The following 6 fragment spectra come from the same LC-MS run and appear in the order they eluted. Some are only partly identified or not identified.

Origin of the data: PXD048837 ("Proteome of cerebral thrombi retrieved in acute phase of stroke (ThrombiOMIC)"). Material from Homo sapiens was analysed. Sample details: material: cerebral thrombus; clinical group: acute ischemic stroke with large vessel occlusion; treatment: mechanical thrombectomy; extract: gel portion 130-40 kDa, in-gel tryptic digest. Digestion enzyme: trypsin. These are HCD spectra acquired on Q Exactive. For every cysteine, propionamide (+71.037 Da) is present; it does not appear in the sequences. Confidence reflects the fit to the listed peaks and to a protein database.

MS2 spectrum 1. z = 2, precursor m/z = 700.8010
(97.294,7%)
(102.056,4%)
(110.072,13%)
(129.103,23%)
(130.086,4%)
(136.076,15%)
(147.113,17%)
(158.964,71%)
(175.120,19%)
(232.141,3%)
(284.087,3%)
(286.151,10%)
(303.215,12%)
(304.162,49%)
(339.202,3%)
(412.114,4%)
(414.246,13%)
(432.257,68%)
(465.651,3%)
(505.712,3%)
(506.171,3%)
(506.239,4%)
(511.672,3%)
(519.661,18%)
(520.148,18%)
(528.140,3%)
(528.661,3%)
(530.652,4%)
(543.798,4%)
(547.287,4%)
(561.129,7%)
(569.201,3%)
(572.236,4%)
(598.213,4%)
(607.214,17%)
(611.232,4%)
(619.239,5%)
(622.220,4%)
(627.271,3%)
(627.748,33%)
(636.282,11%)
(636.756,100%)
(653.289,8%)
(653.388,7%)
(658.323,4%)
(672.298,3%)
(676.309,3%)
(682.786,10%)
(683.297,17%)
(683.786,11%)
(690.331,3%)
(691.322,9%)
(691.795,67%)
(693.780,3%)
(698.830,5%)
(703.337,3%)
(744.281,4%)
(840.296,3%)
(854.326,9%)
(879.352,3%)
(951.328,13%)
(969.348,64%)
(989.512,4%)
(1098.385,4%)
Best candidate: EMEAELEDERK with a sodium ion in place of a proton (+21.982 Da) (unlocalised)
Estimated confidence: likely
Other candidates: none found
Neutral mass: 1399.587 Da
Identified fragments: 147.113 [y1+]; 303.215 [y2+]; 432.257 [y3+]; 547.287 [y4+]; 412.114 [b3+]; 854.326 [b7+]; 969.348 [b8+]; 1098.385 [b9+]; 627.748 [b10++]; 129.103 [y1-H2O+]; 130.086 [y1-NH3+]; 414.246 [y3-H2O+]; 658.323 [y5-H2O+]; 951.328 [b8-H2O+]; 619.239 [b10-NH3++]; 691.795 [precursor-H2O++]; 102.056 [immonium E]

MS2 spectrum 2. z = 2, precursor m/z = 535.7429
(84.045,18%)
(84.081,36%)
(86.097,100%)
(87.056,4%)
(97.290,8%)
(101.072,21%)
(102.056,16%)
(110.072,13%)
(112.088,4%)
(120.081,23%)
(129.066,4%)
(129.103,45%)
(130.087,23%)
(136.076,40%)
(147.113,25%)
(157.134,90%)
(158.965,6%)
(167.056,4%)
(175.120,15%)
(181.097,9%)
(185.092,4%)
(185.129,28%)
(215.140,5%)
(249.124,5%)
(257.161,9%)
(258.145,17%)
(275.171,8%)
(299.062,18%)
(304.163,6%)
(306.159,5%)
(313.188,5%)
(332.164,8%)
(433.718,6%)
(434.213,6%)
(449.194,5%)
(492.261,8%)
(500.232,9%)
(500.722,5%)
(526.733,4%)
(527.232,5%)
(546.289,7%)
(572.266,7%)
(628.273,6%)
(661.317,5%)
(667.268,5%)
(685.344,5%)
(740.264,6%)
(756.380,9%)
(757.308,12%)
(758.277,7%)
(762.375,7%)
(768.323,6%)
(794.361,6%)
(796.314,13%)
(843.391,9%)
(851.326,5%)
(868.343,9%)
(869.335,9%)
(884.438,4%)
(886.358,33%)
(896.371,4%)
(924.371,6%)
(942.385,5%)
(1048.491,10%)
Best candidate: ALEEAMEQK with a sodium ion in place of a proton (+21.982 Da); the site is not settled
Estimated confidence: probable
Other candidates: none found
Protein's organism: Homo sapiens; Neutral mass: 1069.471 Da
Identified fragments: 147.113 [y1+]; 275.171 [y2+]; 628.273 [y5+]; 757.308 [y6+]; 886.358 [y7+]; 500.232 [y8++]; 185.129 [b2+]; 796.314 [b7+]; 924.371 [b8+]; 129.103 [y1-H2O+]; 130.087 [y1-NH3+]; 257.161 [y2-H2O+]; 258.145 [y2-NH3+]; 868.343 [y7-H2O+]; 869.335 [y7-NH3+]; 157.134 [a2+]; 768.323 [a7+]; 526.733 [precursor-H2O++]; 527.232 [precursor-NH3++]; 84.045 [immonium E-H2O]; 84.081 [immonium K-NH3]; 86.097 [immonium L/I]; 101.072 [immonium Q]; 102.056 [immonium E]

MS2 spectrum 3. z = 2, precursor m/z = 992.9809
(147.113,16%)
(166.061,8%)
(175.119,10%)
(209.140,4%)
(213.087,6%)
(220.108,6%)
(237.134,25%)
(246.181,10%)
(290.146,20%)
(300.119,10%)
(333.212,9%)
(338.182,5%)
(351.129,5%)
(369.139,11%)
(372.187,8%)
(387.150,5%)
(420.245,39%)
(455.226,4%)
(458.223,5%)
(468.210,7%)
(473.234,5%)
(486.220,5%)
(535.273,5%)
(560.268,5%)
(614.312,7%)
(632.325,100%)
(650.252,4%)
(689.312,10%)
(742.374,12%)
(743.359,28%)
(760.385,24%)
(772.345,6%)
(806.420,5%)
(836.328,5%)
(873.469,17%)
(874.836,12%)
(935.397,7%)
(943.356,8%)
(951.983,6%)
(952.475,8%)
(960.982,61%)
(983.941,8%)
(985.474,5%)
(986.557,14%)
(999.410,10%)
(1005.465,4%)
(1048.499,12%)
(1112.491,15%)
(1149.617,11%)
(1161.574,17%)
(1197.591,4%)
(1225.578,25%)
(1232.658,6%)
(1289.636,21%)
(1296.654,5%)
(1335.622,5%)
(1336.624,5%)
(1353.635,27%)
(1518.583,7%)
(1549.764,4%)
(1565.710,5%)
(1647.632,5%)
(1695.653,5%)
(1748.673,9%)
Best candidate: KGGETSEM[Oxidation]YLIQPDSSVK
Estimated confidence: confident
Other candidates: none found
Chemical formula: C84H137N21O32S; Share of listed intensity explained: 73%; Protein's organism: Homo sapiens; Neutral mass: 1983.947 Da
Identified fragments: 147.113 [y1+]; 246.181 [y2+]; 333.212 [y3+]; 420.245 [y4+]; 535.273 [y5+]; 632.325 [y6+]; 760.385 [y7+]; 873.469 [y8+]; 986.557 [y9+]; 1149.617 [y10+]; 1296.654 [y11+]; 372.187 [b4+]; 473.234 [b5+]; 560.268 [b6+]; 689.312 [b7+]; 999.410 [b9+]; 1112.491 [b10+]; 1225.578 [b11+]; 1353.635 [b12+]; 1565.710 [b14+]; 614.312 [y6-H2O+]; 742.374 [y7-H2O+]; 743.359 [y7-NH3+]; 1232.658 [y11-CH4SO+]; 455.226 [b5-H2O+]; 772.345 [b8-CH4SO+]; 1048.499 [b10-CH4SO+]; 1161.574 [b11-CH4SO+]; 1289.636 [b12-CH4SO+]; 1335.622 [b12-H2O+]; 960.982 [precursor-CH4SO++]; 213.087 [internal PD]; 300.119 [internal PDS]; 387.150 [internal PDSS]; 486.220 [internal PDSSV]; 1336.624 [b12-H2O+ iso1]

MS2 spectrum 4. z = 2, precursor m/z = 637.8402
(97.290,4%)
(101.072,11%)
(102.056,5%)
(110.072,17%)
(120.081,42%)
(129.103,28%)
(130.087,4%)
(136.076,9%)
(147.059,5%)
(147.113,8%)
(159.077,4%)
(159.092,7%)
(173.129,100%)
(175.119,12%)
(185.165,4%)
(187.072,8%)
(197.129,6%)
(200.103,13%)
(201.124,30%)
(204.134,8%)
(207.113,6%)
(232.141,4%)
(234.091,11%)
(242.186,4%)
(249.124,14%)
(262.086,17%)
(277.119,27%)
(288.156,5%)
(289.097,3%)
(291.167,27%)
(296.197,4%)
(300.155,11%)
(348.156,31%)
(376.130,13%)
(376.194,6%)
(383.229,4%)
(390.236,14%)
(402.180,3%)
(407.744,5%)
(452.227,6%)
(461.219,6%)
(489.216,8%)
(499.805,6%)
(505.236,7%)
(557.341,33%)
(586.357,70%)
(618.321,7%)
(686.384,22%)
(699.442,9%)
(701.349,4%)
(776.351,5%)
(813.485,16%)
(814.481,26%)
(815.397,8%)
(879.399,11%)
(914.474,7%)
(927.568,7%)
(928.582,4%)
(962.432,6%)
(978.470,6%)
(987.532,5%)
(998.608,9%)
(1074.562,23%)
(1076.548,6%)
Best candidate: TVSCNIPVVSGK
Estimated confidence: confident
Other candidates: none found
Chemical formula: C54H95N15O18S; Share of listed intensity explained: 45%; Protein's organism: Homo sapiens; Neutral mass: 1273.666 Da
Identified fragments: 147.113 [y1+]; 204.134 [y2+]; 291.167 [y3+]; 390.236 [y4+]; 586.357 [y6+]; 699.442 [y7+]; 813.485 [y8+]; 987.532 [y9+]; 1074.562 [y10+]; 201.124 [b2+]; 288.156 [b3+]; 129.103 [y1-H2O+]; 130.087 [y1-NH3+]; 173.129 [a2+]; 296.197 [internal PVV]; 376.130 [internal SCN]; 383.229 [internal PVVS]; 402.180 [internal CNI]; 489.216 [internal SCNI]

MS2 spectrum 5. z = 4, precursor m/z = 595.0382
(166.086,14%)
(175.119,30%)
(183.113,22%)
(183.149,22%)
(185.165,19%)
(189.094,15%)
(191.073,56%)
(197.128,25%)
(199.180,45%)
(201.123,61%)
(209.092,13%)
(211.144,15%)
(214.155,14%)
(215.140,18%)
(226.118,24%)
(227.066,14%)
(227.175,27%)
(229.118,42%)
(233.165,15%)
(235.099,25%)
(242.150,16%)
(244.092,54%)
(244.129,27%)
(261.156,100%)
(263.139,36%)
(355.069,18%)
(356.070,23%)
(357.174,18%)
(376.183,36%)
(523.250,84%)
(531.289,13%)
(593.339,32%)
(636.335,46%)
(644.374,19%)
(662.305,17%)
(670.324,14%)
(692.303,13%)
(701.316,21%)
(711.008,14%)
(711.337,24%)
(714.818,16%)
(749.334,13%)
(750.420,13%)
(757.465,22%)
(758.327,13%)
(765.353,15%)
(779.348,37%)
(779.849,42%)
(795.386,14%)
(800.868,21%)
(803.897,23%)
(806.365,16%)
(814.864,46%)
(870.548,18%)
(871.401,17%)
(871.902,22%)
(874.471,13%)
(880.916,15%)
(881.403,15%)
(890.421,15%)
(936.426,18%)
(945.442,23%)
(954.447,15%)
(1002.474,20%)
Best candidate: IDQLEGDHQLIQEALIFDNK plus a calcium ion in place of two protons (+37.947 Da), site not determined
Estimated confidence: probable
Other candidates: none found
Protein's organism: Homo sapiens; Neutral mass: 2376.124 Da
Identified fragments: 261.156 [y2+]; 376.183 [y3+]; 523.250 [y4+]; 636.335 [y5+]; 954.447 [y16++]; 229.118 [b2+]; 357.174 [b3+]; 714.818 [b12++]; 779.348 [b13++]; 814.864 [b14++]; 871.401 [b15++]; 244.129 [y2-NH3+]; 880.916 [y15-H2O++]; 881.403 [y15-NH3++]; 945.442 [y16-H2O++]; 1002.474 [y17-NH3++]; 201.123 [a2+]; 779.849 [b13++ iso1]; 871.902 [b15++ iso1]

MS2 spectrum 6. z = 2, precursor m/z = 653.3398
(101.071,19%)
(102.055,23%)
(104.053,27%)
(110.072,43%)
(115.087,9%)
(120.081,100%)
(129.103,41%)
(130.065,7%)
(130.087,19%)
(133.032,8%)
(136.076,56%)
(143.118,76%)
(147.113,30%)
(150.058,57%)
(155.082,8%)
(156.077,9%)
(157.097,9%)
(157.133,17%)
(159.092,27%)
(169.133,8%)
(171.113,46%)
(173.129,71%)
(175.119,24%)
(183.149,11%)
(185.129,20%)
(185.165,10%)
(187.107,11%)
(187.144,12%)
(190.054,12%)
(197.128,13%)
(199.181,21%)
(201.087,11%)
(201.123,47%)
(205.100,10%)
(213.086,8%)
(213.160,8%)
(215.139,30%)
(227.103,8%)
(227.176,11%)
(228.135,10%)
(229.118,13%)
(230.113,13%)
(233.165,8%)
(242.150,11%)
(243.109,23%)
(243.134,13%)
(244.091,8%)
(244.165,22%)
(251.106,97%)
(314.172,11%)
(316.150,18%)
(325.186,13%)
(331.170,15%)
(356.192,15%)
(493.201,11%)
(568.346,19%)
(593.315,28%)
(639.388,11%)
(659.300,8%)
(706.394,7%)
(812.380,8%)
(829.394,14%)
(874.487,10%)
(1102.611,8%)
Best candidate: AVTDSINQLITM
Estimated confidence: possible
Other candidates: none found
Neutral mass: 1304.665 Da
Identified fragments: 150.058 [y1+]; 251.106 [y2+]; 171.113 [b2+]; 829.394 [b8+]; 812.380 [b8-NH3+]; 143.118 [a2+]; 244.165 [a3+]; 316.150 [internal VTD]; 356.192 [internal INQ]; 101.071 [immonium Q]; 104.053 [immonium M]